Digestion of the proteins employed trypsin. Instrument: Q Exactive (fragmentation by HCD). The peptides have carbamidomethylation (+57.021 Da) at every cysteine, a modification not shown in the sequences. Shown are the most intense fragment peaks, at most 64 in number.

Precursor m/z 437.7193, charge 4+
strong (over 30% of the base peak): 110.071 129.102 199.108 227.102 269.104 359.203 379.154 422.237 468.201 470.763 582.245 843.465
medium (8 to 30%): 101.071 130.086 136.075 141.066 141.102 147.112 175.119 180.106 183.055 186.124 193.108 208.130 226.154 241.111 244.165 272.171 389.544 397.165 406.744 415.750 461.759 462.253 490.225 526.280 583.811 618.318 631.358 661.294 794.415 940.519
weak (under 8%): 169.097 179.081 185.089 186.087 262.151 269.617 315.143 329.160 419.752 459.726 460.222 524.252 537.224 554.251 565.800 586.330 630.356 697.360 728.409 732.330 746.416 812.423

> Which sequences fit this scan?
- HMQANPEPPKKNNDK	0.99

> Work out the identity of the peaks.
immonium Q at 101.071, immonium H at 110.071, y1-H2O at 129.102, y1-NH3 at 130.086, y1 at 147.112, internal AN at 186.087, internal PE-CO at 199.108, internal PK at 226.154, internal PE at 227.102, a2 at 241.111, b2 at 269.104, b3-H2O at 379.154, y10+++ at 389.544, b3 at 397.165, y7++ at 422.237, y8-H2O++ at 461.759, y8-NH3++ at 462.253, b4 at 468.201, y8++ at 470.763, y4 at 490.225, y9-H2O++ at 526.280, a5 at 554.251, b5 at 582.245, y10++ at 583.811, y5 at 618.318, internal PKKNND at 697.360, y6-H2O at 728.409, y6 at 746.416, y7 at 843.465, y8 at 940.519

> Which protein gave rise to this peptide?
Ras suppressor protein 1 (RSU1, Q15404), residues 249 to 263.